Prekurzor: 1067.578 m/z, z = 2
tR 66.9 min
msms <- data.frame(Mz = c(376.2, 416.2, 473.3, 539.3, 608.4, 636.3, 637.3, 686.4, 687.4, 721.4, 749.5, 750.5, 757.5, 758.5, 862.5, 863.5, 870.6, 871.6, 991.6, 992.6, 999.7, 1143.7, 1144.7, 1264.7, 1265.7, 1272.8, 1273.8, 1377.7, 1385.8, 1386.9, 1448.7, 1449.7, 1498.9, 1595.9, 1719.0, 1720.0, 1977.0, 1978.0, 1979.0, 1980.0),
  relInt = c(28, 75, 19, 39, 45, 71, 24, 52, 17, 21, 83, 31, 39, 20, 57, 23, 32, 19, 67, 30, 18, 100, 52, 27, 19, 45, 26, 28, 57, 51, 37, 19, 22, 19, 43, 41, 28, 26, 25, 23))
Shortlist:
1. (+229.16)-ADGYILEGSELAFYK(+229.16) | 99%
Mods: a TMT 6/10/11-plex tag on the N-terminus and a TMT 6/10/11-plex tag on K15
Matched intensity: 93%
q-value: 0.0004
Protein's organism: Pelagomonas calceolata
Precursor neutral mass: 2133.141 Da
Order not shown by the fragments: A1-D2, G8-S9
Ion assignments: 376.2 y1 | 539.3 y2 | 686.4 y3 | 757.5 y4 | 870.6 y5 | 999.7 y6 | 1143.7 y8 | 1272.8 y9 | 1385.8 y10 | 1498.9 y11 | 1719.0 y13 | 416.2 b2 | 473.3 b3 | 636.3 b4 | 749.5 b5 | 862.5 b6 | 991.6 b7 | 1264.7 b10 | 1377.7 b11 | 1448.7 b12 | 1595.9 b13 | 608.4 a4 | 721.4 a5 | 637.3 b4 13C | 687.4 y3 13C | 750.5 b5 13C | 758.5 y4 13C | 863.5 b6 13C | 871.6 y5 13C | 992.6 b7 13C | 1144.7 y8 13C | 1265.7 b10 13C | 1273.8 y9 13C | 1386.9 y10 13C | 1449.7 b12 13C | 1720.0 y13 13C

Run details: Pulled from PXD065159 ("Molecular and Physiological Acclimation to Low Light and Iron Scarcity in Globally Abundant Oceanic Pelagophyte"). Species sampled: Pelagomonas calceolata. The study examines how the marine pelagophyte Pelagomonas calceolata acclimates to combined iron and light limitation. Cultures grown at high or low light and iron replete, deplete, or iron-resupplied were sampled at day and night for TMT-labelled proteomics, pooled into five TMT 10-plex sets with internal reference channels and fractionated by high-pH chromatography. Conditions of this sample: strain: CCMP1756; material: cells; medium: Aquil synthetic seawater; mixed conditions: iron replete, deplete and resupply at high and low light, day and night, plus pooled reference; fraction: 9. The proteins underwent trypsin digestion. Precursors were fragmented using CID; instrument: LTQ Orbitrap Velos. Fragment tolerance: 0.5 m/z.